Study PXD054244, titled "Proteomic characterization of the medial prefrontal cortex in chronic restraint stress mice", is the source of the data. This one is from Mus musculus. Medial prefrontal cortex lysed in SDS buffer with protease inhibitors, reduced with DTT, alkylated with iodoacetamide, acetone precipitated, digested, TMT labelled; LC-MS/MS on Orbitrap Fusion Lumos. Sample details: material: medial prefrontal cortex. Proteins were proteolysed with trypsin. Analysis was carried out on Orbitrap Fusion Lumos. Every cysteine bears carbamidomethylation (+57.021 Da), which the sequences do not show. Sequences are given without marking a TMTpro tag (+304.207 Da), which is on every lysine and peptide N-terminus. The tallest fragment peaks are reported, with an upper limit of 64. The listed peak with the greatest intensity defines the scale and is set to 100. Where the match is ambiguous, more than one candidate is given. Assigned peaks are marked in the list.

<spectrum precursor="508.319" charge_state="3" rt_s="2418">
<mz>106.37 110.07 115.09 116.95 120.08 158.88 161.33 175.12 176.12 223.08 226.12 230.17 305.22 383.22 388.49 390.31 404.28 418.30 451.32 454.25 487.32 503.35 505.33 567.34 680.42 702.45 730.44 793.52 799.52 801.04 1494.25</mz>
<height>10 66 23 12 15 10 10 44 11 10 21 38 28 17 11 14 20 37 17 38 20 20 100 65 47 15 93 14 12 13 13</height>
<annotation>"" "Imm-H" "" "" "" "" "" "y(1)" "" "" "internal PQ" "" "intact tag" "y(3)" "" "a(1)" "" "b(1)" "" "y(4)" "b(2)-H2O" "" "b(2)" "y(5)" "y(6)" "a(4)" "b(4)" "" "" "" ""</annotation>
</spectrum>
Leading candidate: ISPQLLLAAHR
Conf.: 0.99
Elemental formula: C63[13C]7H120N18[15N]2O17 | Calculated monoisotopic mass: 1521.9316 Da | Intensity explained: 70% | Bond coverage: 8 of 10 | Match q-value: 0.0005 | Protein match: Metal transporter CNNM4 (Cnnm4, Q69ZF7) | Protein positions: 543-553 | Taxon: Mus musculus | Precursor neutral mass: 1521.935 Da